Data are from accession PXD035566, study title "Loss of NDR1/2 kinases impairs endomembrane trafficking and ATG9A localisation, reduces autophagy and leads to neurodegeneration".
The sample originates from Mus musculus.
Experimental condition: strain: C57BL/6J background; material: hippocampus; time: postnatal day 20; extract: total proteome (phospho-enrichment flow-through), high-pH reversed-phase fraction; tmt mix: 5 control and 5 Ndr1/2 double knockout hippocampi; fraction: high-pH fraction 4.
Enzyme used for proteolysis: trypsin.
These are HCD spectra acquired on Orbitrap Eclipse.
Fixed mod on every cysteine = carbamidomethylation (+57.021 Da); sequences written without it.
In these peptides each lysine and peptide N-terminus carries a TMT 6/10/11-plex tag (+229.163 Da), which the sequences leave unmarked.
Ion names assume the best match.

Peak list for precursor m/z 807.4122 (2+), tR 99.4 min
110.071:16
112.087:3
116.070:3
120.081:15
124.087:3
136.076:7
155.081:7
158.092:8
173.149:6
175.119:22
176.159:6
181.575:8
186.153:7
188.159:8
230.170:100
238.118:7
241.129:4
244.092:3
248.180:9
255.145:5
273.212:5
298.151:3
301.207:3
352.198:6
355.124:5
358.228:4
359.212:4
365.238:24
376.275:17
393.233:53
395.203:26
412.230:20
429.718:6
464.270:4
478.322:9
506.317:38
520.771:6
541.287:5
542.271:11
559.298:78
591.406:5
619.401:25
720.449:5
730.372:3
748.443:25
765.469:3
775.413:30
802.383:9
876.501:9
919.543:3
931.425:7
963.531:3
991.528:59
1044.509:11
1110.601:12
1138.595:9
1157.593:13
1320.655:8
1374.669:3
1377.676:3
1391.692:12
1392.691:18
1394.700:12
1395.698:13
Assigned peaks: 175.119 y1; 393.233 b1; 506.317 b2; 619.401 b3; 748.443 b4; 876.501 b5; 991.528 b6; 1138.595 b7; 158.092 y1-17; 412.230 y4-64; 559.298 y5-64; 802.383 y7-64; 931.425 y8-64; 1044.509 y9-64; 1157.593 y10-64; 365.238 a1; 478.322 a2; 591.406 a3; 720.449 a4; 963.531 a6; 1110.601 a7; 775.413 precursor-64^2; 112.087 imm(R-17); 120.081 imm(F); 136.076 imm(Y); 230.170 whole tag
Peptide candidates:
#1 YLLEQDFPGM[Oxidation]R 0.99
PTMs: oxidation on M10 | Calculated monoisotopic mass: 1612.8122 Da | Precursor mass error: -1.5 ppm | Bonds covered: 8 of 10 | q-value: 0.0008 | Precursor neutral mass: 1612.810 Da